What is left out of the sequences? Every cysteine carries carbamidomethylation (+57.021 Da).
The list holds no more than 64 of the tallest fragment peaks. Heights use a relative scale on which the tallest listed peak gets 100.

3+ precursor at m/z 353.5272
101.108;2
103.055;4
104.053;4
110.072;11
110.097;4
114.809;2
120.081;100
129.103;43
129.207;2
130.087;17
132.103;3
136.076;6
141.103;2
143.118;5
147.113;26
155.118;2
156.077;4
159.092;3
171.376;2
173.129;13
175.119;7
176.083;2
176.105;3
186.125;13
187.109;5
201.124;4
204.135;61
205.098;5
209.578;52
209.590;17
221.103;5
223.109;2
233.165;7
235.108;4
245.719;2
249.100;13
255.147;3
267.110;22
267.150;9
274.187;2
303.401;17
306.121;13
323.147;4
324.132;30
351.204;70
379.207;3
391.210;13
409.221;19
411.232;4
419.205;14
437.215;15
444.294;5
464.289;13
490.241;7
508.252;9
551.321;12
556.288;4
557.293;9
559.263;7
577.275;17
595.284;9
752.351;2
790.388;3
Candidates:
1. EHGIASLFGK	99%
PTMs: none
Precursor error: +3.9 ppm
Cleavages seen: 8 of 9
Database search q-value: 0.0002
Protein match: GM14349p (anon-WO0153538.36, Q9VAC1)
Taxon: Drosophila melanogaster
Measured neutral mass: 1057.560 Da
Cleavage: one end was not made by the enzyme
Stretches of unproven order: E1-H2
Fragment annotation:
147.113 y1
204.135 y2
351.204 y3
176.105 y3++
464.289 y4
551.321 y5
267.110 b2
324.132 b3
437.215 b4
508.252 b5
595.284 b6
129.103 y1-H2O
130.087 y1-NH3
186.125 y2-H2O
187.109 y2-NH3
249.100 b2-H2O
306.121 b3-H2O
419.205 b4-H2O
490.241 b5-H2O
577.275 b6-H2O
409.221 a4
173.129 int SL-CO
201.124 int SL
205.098 int FG
379.207 int HGIA
101.108 imm. K
110.072 imm. H
120.081 imm. F

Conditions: The biological source of the sample is Drosophila melanogaster. Enzymatic digestion was performed using trypsin. Peptide fragmentation: HCD.